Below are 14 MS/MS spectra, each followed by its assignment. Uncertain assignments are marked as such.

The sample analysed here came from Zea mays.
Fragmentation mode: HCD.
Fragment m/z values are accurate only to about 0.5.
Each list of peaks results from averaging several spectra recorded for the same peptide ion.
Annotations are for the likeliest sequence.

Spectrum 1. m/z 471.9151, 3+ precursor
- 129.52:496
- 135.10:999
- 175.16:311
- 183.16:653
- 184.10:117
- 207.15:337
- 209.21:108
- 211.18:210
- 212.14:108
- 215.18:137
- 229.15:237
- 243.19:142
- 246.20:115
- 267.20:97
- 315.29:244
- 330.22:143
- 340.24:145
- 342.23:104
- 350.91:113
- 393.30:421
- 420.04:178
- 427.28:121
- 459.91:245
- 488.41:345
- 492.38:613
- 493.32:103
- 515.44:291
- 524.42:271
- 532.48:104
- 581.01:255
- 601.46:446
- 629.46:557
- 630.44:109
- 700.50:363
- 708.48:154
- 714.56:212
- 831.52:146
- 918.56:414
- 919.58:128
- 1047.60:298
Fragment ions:
ion	m/z
y1	175.16
y2	246.20
y3	393.30
y4	492.38
y5	629.46
y5++	315.29
y6	700.50
y6++	350.91
y7	831.52
y8	918.56
y8++	459.91
y9	1047.60
y9++	524.42
y10++	581.01
y11+++	420.04
b7	714.56
y9-H2O++	515.44
y4 isotope	493.32
y5 isotope	630.44
y8 isotope	919.58
ID: GVPLESMAHVFAR
Posterior probability: 99%
Bond coverage: 11 of 12

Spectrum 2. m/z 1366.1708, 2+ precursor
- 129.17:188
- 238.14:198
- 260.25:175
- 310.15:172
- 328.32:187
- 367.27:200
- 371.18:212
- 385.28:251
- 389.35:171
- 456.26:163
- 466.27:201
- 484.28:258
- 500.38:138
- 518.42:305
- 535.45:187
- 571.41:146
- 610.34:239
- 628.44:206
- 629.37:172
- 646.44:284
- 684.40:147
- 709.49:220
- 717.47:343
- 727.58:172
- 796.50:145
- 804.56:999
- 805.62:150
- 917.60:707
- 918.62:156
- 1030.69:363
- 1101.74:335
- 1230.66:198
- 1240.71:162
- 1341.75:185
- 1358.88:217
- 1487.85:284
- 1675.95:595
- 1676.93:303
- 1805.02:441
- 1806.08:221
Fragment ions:
ion	m/z
y2	260.25
y3	389.35
y4	518.42
y5	646.44
y6	717.47
y7	804.56
y8	917.60
y9	1030.69
y10	1101.74
y11	1230.66
y12	1358.88
y13	1487.85
y15	1675.95
y16	1805.02
b7	628.44
b8	727.58
y1-H2O	129.17
y4-H2O	500.38
y12-NH3	1341.75
b7-H2O	610.34
b8-H2O	709.49
b9-H2O	796.50
y7 isotope	805.62
y8 isotope	918.62
y15 isotope	1676.93
y16 isotope	1806.08
ID: GSVGPTEVSIEGMEQEALLSAQEEIK
Posterior probability: 99%
Bond coverage: 16 of 25

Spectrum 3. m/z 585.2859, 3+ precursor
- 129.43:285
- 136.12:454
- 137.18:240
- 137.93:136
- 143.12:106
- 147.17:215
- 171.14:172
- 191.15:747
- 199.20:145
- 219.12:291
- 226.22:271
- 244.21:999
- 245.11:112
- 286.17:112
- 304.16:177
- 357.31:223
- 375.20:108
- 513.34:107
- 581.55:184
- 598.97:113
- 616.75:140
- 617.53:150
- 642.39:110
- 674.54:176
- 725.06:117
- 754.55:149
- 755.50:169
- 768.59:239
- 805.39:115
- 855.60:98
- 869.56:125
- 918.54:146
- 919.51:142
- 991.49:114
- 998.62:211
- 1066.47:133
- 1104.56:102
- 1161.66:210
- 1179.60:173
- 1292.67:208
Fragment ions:
ion	m/z
y1	147.17
y2	244.21
y3	357.31
y5	617.53
y6	754.55
y7	869.56
y8	998.62
y9	1161.66
y9++	581.55
y10++	616.75
y11++	674.54
y12++	725.06
y13++	768.59
b2	219.12
y2-H2O	226.22
a2	191.15
imm(Y)	136.12
ID: FASTDAYEDHFLLPK
Posterior probability: 99%
Bond coverage: 12 of 14

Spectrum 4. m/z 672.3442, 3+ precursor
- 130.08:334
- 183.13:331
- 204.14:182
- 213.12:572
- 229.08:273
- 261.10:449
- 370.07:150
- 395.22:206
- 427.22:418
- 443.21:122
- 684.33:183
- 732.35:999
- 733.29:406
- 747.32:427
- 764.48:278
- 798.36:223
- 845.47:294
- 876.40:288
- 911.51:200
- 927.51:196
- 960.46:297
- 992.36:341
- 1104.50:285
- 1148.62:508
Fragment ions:
ion	m/z
y2	204.14
y3	261.10
y7	732.35
y8	845.47
y9	960.46
b4	427.22
b7	798.36
b8	927.51
y1-NH3	130.08
y7 isotope	733.29
ID: LAELLEEEGADIIQTEGGK
Posterior probability: 90%
Bond coverage: 8 of 18

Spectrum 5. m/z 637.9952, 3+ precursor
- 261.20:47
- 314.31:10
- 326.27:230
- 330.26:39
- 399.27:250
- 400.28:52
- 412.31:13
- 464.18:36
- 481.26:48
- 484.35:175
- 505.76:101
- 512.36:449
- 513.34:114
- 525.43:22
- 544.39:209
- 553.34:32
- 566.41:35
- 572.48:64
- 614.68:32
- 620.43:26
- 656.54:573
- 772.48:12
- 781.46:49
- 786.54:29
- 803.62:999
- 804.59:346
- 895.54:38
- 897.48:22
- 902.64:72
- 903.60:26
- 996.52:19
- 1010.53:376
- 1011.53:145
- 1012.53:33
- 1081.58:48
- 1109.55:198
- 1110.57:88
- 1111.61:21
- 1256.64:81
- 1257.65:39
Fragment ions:
ion	m/z
y6	656.54
y7	803.62
y8	902.64
y10++	566.41
b4	399.27
b5	512.36
b8	781.46
b9	895.54
b10	1010.53
b10++	505.76
b11	1109.55
b12	1256.64
y3-NH3	326.27
y5-H2O	525.43
a3	314.31
a5	484.35
b4 isotope	400.28
b5 isotope	513.34
y7 isotope	804.59
y8 isotope	903.60
b10 isotope	1011.53
b11 isotope	1110.57
b12 isotope	1257.65
ID: GFHGIPDGNDVFLSLPAR
Posterior probability: 90%
Bond coverage: 7 of 17

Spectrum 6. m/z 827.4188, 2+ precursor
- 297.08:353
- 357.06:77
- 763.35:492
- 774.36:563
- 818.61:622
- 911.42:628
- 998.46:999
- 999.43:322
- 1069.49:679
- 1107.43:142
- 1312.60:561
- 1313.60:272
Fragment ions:
ion	m/z
y7	774.36
y8	911.42
y9	998.46
y10	1069.49
y12	1312.60
b11	1107.43
precursor-H2O++	818.61
y9 isotope	999.43
y12 isotope	1313.60
ID: GNGIDQASHNLTVATR
Posterior probability: 90%
Bond coverage: 6 of 15

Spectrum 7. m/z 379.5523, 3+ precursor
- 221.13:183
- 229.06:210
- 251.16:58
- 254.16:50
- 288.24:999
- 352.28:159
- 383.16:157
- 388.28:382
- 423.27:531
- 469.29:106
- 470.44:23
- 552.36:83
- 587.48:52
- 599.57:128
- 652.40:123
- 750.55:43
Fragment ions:
ion	m/z
y2	288.24
y5	599.57
b4	423.27
b7	750.55
y4-NH3	469.29
y4-NH3 isotope	470.44
ID: HEGVDIVVIR
Posterior probability: 90%
Bond coverage: 4 of 9

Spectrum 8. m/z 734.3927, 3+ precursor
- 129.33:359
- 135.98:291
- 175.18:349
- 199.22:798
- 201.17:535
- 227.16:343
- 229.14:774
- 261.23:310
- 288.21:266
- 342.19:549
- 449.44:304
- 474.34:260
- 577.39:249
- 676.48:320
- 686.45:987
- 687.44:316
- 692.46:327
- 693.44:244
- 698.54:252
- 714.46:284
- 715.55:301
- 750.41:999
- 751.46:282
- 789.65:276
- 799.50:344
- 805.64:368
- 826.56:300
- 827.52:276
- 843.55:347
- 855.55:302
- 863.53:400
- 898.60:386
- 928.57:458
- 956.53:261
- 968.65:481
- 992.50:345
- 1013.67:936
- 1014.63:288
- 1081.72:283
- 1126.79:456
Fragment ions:
ion	m/z
y1	175.18
y2	288.21
y6	750.41
y7	863.53
y8	992.50
b2	227.16
b6	692.46
b7	805.64
b8	968.65
b9	1081.72
a2	199.22
y6 isotope	751.46
ID: ILQSIHIYLQELGM[Oxidation]EEIR
Posterior probability: 99%
Bond coverage: 10 of 17

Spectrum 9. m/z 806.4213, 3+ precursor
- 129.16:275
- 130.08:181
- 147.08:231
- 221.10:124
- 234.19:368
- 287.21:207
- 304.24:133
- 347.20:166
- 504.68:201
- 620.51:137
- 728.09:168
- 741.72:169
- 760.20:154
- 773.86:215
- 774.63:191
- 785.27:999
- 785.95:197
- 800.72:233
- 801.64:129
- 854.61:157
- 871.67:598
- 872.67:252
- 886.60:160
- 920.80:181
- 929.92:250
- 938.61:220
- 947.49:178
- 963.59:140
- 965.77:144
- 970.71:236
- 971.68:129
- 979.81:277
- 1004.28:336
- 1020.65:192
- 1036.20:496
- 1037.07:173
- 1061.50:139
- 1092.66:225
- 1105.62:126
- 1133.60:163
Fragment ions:
ion	m/z
y2	234.19
y3	347.20
y7	774.63
y8	871.67
y13++	728.09
y18++	965.77
b2	304.24
b9	963.59
b10	1020.65
b11	1133.60
b14++	773.86
b16++	886.60
b17++	929.92
b17+++	620.51
b18++	979.81
b19++	1036.20
b20++	1092.66
y1-H2O	129.16
y8-NH3	854.61
b2-NH3	287.21
b18-H2O++	970.71
precursor-H2O+++	800.72
y8 isotope	872.67
ID: FRPSTSSSLGIM[Oxidation]EHPQSVLLSK
Posterior probability: 99%
Bond coverage: 12 of 21

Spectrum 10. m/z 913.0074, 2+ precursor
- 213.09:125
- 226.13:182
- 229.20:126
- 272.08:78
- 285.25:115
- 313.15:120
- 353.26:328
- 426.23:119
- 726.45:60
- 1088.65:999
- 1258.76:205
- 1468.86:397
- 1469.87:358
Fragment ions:
ion	m/z
y9	1088.65
y11	1258.76
y13	1468.86
b3-H2O	226.13
a5	426.23
y13 isotope	1469.87
ID: GDALPLGLPQIMMVLTR
Posterior probability: 60%

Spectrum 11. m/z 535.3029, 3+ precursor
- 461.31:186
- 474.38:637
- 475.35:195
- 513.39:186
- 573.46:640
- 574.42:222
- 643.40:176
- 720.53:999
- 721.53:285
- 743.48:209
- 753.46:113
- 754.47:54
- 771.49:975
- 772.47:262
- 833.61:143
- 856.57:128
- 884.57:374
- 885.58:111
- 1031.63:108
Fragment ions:
ion	m/z
y4	474.38
y5	573.46
y6	720.53
y7	833.61
b5	513.39
b7	771.49
b8	884.57
b9	1031.63
b7-H2O	753.46
a7	743.48
a8	856.57
y4 isotope	475.35
y5 isotope	574.42
y6 isotope	721.53
b7 isotope	772.47
b8 isotope	885.58
ID: KIGVDEEIFVVDLK
Posterior probability: 90%
Bond coverage: 5 of 13

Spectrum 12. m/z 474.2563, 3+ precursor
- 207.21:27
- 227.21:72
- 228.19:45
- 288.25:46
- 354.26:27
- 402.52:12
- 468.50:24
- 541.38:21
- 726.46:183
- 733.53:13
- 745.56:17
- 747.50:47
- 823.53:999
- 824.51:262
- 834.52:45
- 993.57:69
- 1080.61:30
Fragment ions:
ion	m/z
y2	288.25
y6	726.46
y7	823.53
y9	993.57
y10	1080.61
b2	227.21
y7 isotope	824.51
ID: IINSGLPGEDHLR
Posterior probability: 99%
Bond coverage: 6 of 12

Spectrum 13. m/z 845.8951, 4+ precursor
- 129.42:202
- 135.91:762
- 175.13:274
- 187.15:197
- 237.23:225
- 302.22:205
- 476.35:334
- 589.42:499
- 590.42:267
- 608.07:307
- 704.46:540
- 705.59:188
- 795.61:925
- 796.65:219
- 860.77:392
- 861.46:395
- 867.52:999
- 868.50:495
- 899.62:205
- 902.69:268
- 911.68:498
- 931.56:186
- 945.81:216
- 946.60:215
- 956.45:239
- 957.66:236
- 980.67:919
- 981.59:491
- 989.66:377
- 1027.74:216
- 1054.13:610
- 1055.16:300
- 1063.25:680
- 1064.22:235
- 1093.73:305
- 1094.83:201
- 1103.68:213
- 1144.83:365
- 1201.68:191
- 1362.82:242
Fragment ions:
ion	m/z
y1	175.13
y4	476.35
y5	589.42
y6	704.46
y7	867.52
y8	980.67
y9	1093.73
b2	237.23
b14++	795.61
b15++	860.77
b16++	911.68
b16+++	608.07
b19++	1063.25
b20++	1144.83
b24+++	931.56
b16-H2O++	902.69
b18-H2O++	989.66
b19-H2O++	1054.13
y6 isotope	705.59
y7 isotope	868.50
y8 isotope	981.59
y9 isotope	1094.83
ID: HVQVASNVHEDEEDMTSSEYLLYDLSTLR
Posterior probability: 90%
Bond coverage: 12 of 28

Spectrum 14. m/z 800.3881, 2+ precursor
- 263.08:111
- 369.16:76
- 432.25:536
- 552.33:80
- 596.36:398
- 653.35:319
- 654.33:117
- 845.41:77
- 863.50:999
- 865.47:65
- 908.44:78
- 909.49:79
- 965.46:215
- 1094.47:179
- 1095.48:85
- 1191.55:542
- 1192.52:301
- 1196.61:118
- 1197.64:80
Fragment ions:
ion	m/z
y8	908.44
y9	965.46
y10	1094.47
y11	1191.55
y11++	596.36
y10 isotope	1095.48
y11 isotope	1192.52
ID: FNFPEGGVELYAEK
Posterior probability: 90%
Bond coverage: 4 of 13